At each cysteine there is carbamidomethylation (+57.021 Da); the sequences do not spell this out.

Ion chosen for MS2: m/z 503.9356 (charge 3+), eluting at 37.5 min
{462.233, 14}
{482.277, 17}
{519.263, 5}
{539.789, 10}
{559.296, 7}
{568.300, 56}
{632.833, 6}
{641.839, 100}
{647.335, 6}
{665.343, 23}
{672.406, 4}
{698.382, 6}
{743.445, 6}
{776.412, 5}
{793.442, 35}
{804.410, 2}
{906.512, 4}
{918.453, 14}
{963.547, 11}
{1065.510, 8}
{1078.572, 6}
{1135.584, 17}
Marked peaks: y4-NH3 at 462.233, y8 2+ at 482.277, y9 2+ at 539.789, y10-H2O 2+ at 559.296, y10 2+ at 568.300, y11-H2O 2+ at 632.833, y11 2+ at 641.839, y5 at 665.343, y12 2+ at 698.382, y6-NH3 at 776.412, y6 at 793.442, y7 at 906.512, y8 at 963.547, y9 at 1078.572, y10 at 1135.584
ID: GGLFGDGIKWNFAK
Conf.: 0.99
Formula: C72H104N18O18 | Theoretical neutral mass: 1508.7776 Da | Precursor mass error: +4.9 ppm | Backbone bonds with an ion: 8 of 13 | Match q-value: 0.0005 | Observed mass: 1508.785 Da | Stretches of unproven order: W10-K14

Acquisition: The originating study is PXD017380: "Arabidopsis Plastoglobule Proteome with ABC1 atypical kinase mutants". This one is from Arabidopsis thaliana. Protease for the digest: trypsin. Mass spectrometer: Q Exactive.